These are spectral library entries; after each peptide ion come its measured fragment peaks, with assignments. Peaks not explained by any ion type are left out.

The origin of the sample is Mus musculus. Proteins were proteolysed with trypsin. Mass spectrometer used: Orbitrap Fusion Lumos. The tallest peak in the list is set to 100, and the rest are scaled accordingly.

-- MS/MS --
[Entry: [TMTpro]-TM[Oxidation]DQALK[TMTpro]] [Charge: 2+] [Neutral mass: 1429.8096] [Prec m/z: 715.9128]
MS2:
305.214,30 tag ion / 378.266,22 a1 / 406.262,39 b1 / 451.319,100 y1 / 489.298,8 b2-CH4SO / 553.297,6 b2 / 564.403,51 y2 / 604.326,70 b3-CH4SO / 635.440,37 y3 / 668.323,30 b3 /
732.384,33 b4-CH4SO / 745.488,8 y4-H2O / 746.473,22 y4-NH3 / 763.499,55 y4 / 768.386,4 a4 / 796.382,17 b4 / 803.421,51 b5-CH4SO / 839.423,4 a5 / 867.419,24 b5 / 878.525,18 y5 /
916.504,50 b6-CH4SO / 961.561,26 y6-CH4SO / 980.506,21 b6 / 1025.560,5 y6
How sure: high, 99%

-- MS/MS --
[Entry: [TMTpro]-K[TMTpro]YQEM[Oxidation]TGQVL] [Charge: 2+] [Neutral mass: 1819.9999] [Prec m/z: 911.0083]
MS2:
285.155,4 int(GQV) / 287.135,13 int(TGQ) / 305.214,14 tag ion / 341.218,6 y3-H2O / 434.170,5 int(M[Oxidation]TGQ) / 709.521,7 a1 / 737.516,42 b1 / 872.585,21 a2 / 900.580,21 b2 / 1000.644,13 a3 /
1028.637,40 b3 / 1129.687,37 a4 / 1157.680,79 b4 / 1240.716,36 b5-CH4SO / 1304.715,23 b5 / 1341.767,27 b6-CH4SO / 1377.770,6 a6 / 1398.787,45 b7-CH4SO / 1405.766,13 b6 / 1444.776,5 b7-H2O /
1462.784,30 b7 / 1526.844,100 b8-CH4SO / 1562.849,29 a8 / 1590.844,58 b8 / 1625.912,21 b9-CH4SO / 1661.915,6 a9 / 1689.910,9 b9
How sure: high, 99%

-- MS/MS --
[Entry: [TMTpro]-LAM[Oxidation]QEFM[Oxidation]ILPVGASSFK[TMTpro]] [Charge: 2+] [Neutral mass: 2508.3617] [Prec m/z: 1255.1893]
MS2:
305.214,21 tag ion / 390.303,13 a1 / 408.193,3 int(FM[Oxidation]I) / 418.298,41 b1 / 451.319,33 y1 / 489.335,31 b2 / 572.372,10 b3-CH4SO / 598.388,17 y2 / 636.371,13 b3 / 685.419,22 y3 /
700.429,8 b4-CH4SO / 736.433,2 a4 / 764.428,8 b4 / 772.451,25 y4 / 829.472,18 b5-CH4SO / 843.491,9 y5 / 865.474,4 a5 / 893.471,12 b5 / 900.509,38 y6 / 976.539,16 b6-CH4SO /
999.575,6 y7 / 1012.541,4 a6 / 1040.537,14 b6 / 1078.616,7 y8-H2O / 1096.629,100 y8 / 1123.578,21 b7-CH4SO / 1187.575,10 b7 / 1209.708,21 y9 / 1236.660,20 b8-CH4SO / 1300.654,8 b8 /
1349.743,17 b9-CH4SO / 1413.738,10 b9
How sure: high, 99%

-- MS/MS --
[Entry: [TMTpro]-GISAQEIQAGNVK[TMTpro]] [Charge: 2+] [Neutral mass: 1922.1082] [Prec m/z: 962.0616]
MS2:
305.214,34 tag ion / 362.235,33 b1 / 447.324,19 a2 / 451.319,74 y1 / 475.320,35 b2 / 550.388,33 y2 / 562.352,38 b3 / 605.392,13 a4 / 633.390,27 b4 / 664.433,28 y3 /
721.452,46 y4 / 733.452,17 a5 / 761.449,24 b5 / 792.488,40 y5 / 890.489,100 b6 / 903.519,18 y6-NH3 / 920.550,27 y6 / 1003.573,48 b7 / 1033.633,14 y7 / 1131.630,32 b8 /
1202.667,18 b9 / 1373.737,22 b11 / 1472.806,27 b12
How sure: high, 99%